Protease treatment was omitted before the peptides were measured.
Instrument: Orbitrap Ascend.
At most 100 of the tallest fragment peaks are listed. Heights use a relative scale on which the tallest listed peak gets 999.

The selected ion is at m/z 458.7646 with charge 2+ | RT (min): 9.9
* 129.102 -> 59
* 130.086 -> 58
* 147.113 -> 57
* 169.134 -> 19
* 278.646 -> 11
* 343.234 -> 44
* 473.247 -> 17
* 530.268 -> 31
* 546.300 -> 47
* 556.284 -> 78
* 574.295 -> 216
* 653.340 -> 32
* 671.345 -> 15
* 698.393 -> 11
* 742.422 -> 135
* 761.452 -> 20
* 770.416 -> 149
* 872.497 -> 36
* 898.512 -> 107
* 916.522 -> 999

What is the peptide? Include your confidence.
RTGTGTPVK
Estimated probability: 0.99
Other candidates: none

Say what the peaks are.
129.102  y1-H2O
130.086  y1-NH3
147.113  y1
278.646  b6-H2O²⁺
343.234  y3
473.247  b5
546.300  a6
556.284  b6-H2O
574.295  b6
653.340  b7-H2O
671.345  b7
742.422  a8
770.416  b8
916.522  prec

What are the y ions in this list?
y1 and y3.

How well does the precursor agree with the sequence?
By calculation the m/z is 458.7642, which means an error of +0.9 ppm.